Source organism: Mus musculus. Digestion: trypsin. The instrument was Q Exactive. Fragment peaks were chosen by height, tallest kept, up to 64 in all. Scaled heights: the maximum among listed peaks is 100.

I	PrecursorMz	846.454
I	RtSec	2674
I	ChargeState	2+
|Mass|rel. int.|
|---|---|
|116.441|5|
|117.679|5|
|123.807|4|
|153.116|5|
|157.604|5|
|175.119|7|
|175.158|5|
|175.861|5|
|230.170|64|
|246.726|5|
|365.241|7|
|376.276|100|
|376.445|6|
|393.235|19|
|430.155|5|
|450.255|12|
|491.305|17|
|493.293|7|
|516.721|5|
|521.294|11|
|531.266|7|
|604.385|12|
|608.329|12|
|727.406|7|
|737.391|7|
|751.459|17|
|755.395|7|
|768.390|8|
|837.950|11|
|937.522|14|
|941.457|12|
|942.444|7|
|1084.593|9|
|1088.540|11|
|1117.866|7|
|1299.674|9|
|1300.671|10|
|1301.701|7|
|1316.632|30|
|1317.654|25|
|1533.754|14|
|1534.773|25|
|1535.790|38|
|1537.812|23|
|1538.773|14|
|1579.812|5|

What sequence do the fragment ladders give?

Precursor record: m/z 846.454 | charge 2+ | neutral mass 1690.893 Da.

The y series goes from the C-terminus, and its starting value is water plus a proton (19.018):
y1 376.276: +357.258 = K(+229.16)
y2 491.305: +115.029 = D
y3 604.385: +113.080 = L/I
y4 751.459: +147.074 = F
y 937.522: +186.063 = maybe W, or A + D, or E + G; order not shown
y 1084.593: +147.071 = F
y 1299.674: +215.081 = maybe N + T, or Q + S; order not shown
Remaining mass between the last y ion and MH+: 392.23 = Y with the terminal +229.16

Start at 1.007 (a proton) and follow the b series from the N-terminus:
b1 393.235: +392.228 = Y with the terminal +229.16
b2 450.255: +57.020 = G
b3 521.294: +71.039 = A
b4 608.329: +87.035 = S
b5 755.395: +147.066 = F
b 941.457: +186.062 = maybe W, or A + D, or E + G; order not shown
b 1088.540: +147.083 = F
b 1316.632: +228.092 = maybe D + L/I, or E + V, or M + P, or N + N; order not shown
From the last b ion to the whole peptide (MH+ - H2O): 357.26 = K(+229.16)

Sequence with mass gaps: [+229.1629]-YGASF[186.062 Da]FLDK[+229.1629]. L = Leu or Ile.

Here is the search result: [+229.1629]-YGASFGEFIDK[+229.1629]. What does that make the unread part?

The gap of 186.062 is GE, calculated 186.064.
Total: 1690.897 Da calculated, 1690.893 Da from the precursor.

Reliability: near certain
Fragment annotation:
376.276: y1
230.170: whole tag
1316.632: b10
393.235: b1
751.459: y4
491.305: y2
937.522: y6
450.255: b2
604.385: y3
941.457: b7
608.329: b4
837.950: precursor-17^2
1088.540: b8
521.294: b3
1300.671: y10 iso1
1299.674: y10
1084.593: y7
493.293: a3
365.241: a1
737.391: b5-18
755.395: b5